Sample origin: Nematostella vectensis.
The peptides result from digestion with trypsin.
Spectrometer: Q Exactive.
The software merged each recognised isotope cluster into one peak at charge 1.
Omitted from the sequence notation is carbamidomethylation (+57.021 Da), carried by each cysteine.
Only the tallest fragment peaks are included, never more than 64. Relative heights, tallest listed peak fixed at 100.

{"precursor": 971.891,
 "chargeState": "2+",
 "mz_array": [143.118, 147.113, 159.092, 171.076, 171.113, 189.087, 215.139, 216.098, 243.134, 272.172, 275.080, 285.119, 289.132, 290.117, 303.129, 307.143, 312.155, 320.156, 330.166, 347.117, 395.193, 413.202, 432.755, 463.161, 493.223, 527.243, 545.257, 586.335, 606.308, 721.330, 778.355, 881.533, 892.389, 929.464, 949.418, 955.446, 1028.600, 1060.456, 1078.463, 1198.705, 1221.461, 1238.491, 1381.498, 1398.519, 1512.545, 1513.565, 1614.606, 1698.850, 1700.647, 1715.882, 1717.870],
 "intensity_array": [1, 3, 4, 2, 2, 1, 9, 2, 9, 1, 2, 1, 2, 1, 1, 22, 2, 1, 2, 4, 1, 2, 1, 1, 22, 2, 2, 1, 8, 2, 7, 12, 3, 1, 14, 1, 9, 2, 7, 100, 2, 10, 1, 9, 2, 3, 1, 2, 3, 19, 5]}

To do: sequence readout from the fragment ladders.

For precursor m/z 971.891 and charge 2+: neutral mass 1941.767 Da.

Series: y; read from: C-terminus; start: water plus a proton (19.018):
y1 147.113: +128.095 = K
y2 307.143: +160.030 = C(+57.02)
y3 493.223: +186.080 = W
y4 606.308: +113.085 = L/I
y5 721.330: +115.022 = D
y6 778.355: +57.025 = G
y7 892.389: +114.034 = N
y8 949.418: +57.029 = G
y9 1078.463: +129.045 = E
y10 1238.491: +160.028 = C(+57.02)
y11 1398.519: +160.028 = C(+57.02)
y(n) 1700.647: +302.128 = a stretch that the mass alone does not identify
Delta mass, final y ion to intact peptide (MH+): 242.13 = a gap (could be E + L/I, or K + N, in either order)

b fragments, read from the N-terminus, starting with one proton (1.007):
b2 243.134: +242.127 = a gap (could be E + L/I, or K + N, in either order)
b3 330.166: +87.032 = S
b5 545.257: +215.091 = a gap (could be N + T, or Q + S, in either order)

Putting the steps together: [242.127]S[215.091]CCEGNGDLWCK. This is not a full sequence. Read L as L or I.

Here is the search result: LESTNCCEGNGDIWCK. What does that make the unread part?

LE accounts for the 242.127 gap (calc. 242.127).
TN accounts for the 215.091 gap (calc. 215.091).
The whole peptide comes to 1941.766 Da, against 1941.767 measured.

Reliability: 0.99
Annotation:
- y1, 147.11
- y2, 307.14
- y3, 493.22
- y4, 606.31
- y5, 721.33
- y6, 778.36
- y7, 892.39
- y8, 949.42
- y9, 1078.46
- y10, 1238.49
- y11, 1398.52
- y14, 1700.65
- b2, 243.13
- b3, 330.17
- b5, 545.26
- y2-H2O, 289.13
- y2-NH3, 290.12
- y9-H2O, 1060.46
- y10-NH3, 1221.46
- y11-NH3, 1381.50
- b3-H2O, 312.16
- b4-H2O, 413.20
- b5-H2O, 527.24
- a2, 215.14
- int ST-H2O, 171.08
- int ST, 189.09
- int TN, 216.10
- int NC, 275.08
- int STN-H2O, 285.12
- int STN, 303.13
- int WC, 347.12
- int STNC, 463.16
- immonium W, 159.09